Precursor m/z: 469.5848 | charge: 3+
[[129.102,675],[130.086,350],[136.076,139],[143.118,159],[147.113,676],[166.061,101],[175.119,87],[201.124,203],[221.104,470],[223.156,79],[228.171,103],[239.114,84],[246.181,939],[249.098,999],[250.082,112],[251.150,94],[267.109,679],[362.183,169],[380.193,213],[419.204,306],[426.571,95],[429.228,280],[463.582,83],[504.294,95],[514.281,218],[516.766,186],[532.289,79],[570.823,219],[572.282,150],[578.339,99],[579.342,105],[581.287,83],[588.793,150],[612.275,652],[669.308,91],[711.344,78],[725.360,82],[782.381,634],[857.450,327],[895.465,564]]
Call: EHLGLPNREDVK
Conf.: strong
Other contenders: nothing close
Modified residues: none
Chemical formula: C60H99N19O20
Mass error: +0.8 ppm
Intensity explained: 70%
Cleavages seen: 6 of 11
Order not fixed by the main ion series: G4-L5, P6-D10
Ion assignments:
129.10  y1-H2O
130.09  y1-NH3
147.11  y1
223.16  int(HL-CO)
228.17  y2-H2O
239.11  a2
246.18  y2
249.10  b2-H2O
251.15  int(HL)
267.11  b2
362.18  b3-H2O
380.19  b3
419.20  b4-H2O
426.57  y11^3
429.23  y7^2
463.58  prec-H2O^3
514.28  y9^2
532.29  b5-H2O
570.82  y10^2
572.28  b10-H2O^2
581.29  b10^2
612.28  int(PNRED)
711.34  int(PNREDV)
857.45  y7

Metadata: Species listed for the study: Sulfurospirillum multivorans and Sulfurospirillum cavolei NBRC 109482. Sample details: material: cells; extract: crude extract, short SDS gel cleanup. Protease used: trypsin. Instrument used: Orbitrap Fusion. Fragmentation used: HCD.